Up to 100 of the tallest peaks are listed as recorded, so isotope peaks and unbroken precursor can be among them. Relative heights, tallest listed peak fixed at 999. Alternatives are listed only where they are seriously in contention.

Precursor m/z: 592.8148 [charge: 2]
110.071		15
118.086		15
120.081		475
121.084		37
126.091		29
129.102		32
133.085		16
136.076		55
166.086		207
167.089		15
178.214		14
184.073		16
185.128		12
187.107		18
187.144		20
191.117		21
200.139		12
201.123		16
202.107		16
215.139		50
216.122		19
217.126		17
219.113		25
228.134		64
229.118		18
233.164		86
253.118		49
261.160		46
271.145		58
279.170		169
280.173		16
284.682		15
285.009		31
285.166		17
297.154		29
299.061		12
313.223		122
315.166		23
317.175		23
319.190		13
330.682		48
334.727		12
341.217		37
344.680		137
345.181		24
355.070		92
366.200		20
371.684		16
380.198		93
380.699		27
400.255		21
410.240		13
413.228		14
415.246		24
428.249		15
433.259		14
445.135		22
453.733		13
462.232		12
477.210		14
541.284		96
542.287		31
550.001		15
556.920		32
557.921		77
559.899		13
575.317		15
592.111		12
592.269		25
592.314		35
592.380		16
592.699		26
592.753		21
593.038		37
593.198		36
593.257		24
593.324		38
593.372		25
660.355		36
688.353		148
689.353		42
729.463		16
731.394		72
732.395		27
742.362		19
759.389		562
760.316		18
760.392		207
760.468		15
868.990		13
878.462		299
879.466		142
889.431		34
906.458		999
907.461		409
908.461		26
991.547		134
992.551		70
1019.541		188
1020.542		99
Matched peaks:
m/z 120.081: imm F
m/z 121.084: imm F isotope
m/z 166.086: y1
m/z 167.089: y1 isotope
m/z 191.117: internal FA-CO
m/z 219.113: internal FA
m/z 261.160: y2-H2O
m/z 271.145: b4 2+
m/z 279.170: y2
m/z 280.173: y2 isotope
m/z 285.166: b2
m/z 344.680: b5 2+
m/z 345.181: b5 2+ isotope
m/z 371.684: b6-NH3 2+
m/z 380.198: b6 2+
m/z 380.699: b6 2+ isotope
m/z 413.228: b3
m/z 453.733: b7 2+
m/z 541.284: b4
m/z 542.287: b4 isotope
m/z 660.355: a5
m/z 688.353: b5
m/z 689.353: b5 isotope
m/z 731.394: a6
m/z 732.395: a6 isotope
m/z 742.362: b6-NH3
m/z 759.389: b6
m/z 760.392: b6 isotope
m/z 878.462: a7
m/z 879.466: a7 isotope
m/z 889.431: b7-NH3
m/z 906.458: b7
m/z 907.461: b7 isotope
m/z 908.461: b7 2nd isotope
m/z 991.547: a8
m/z 992.551: a8 isotope
m/z 1019.541: b8
m/z 1020.542: b8 isotope
Proposed peptides:
1. RQQQFAFLF: 99%
Modifications: none | Molecular formula: C57H81N15O13 | Calculated mass: 1183.6138 Da | Explained intensity: 75% | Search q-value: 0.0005 | Source protein: N-acetylneuraminate lyase (NPL, Q9BXD5) | Protein positions: 190-198 | Species: Homo sapiens | Observed mass: 1183.615 Da | Residues the ladder does not order: R1-Q2

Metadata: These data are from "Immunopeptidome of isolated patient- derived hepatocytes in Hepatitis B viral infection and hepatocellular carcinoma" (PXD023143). Source species: Homo sapiens. Experimental condition: extract: HLA-I bound peptides (immunoprecipitation). These are peptides measured without any protease digest. Instrument and fragmentation method: Orbitrap Fusion Lumos, HCD.